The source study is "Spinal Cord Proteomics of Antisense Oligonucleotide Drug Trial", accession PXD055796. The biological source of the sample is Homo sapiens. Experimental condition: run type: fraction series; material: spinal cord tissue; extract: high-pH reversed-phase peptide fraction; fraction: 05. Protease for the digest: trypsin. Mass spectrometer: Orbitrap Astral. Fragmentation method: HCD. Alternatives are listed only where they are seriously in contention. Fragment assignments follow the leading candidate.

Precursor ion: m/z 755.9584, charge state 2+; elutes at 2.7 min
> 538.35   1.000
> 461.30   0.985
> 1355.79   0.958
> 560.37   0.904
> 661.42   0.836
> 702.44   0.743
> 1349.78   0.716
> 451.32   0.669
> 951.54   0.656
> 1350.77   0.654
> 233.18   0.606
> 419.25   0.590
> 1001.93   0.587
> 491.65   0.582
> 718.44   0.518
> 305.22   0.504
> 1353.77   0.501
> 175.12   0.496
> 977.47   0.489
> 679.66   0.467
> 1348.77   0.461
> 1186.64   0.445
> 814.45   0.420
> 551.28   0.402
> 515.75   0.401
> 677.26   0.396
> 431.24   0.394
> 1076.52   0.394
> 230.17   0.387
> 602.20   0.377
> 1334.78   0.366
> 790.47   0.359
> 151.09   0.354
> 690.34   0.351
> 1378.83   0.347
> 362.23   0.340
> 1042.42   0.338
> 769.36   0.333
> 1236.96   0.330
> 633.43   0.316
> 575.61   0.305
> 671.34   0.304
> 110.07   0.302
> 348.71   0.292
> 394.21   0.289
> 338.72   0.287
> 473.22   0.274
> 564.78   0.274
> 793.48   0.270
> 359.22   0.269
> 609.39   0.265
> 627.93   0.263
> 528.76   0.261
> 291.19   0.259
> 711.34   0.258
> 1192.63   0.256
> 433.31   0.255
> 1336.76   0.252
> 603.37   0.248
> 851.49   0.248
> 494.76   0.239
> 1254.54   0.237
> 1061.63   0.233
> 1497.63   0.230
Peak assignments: {"b1": 362.23, "a2": 433.31, "y1": 451.32, "b2": 461.30, "y2": 538.35, "b3": 560.37, "y3": 609.39, "a4": 633.43, "b4": 661.42, "b5": 718.44, "y5": 793.48, "y7": 951.54}
Peptide candidates: {"(+304.21)-GVVTGPSASK(+304.21)": 0.99}
Calculated mass: 1509.9012 Da
Explained intensity: 26%
Bond coverage: 8 of 9
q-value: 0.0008
Taxon: Homo sapiens
Observed mass: 1509.902 Da
Residues the ladder does not order: P6-S7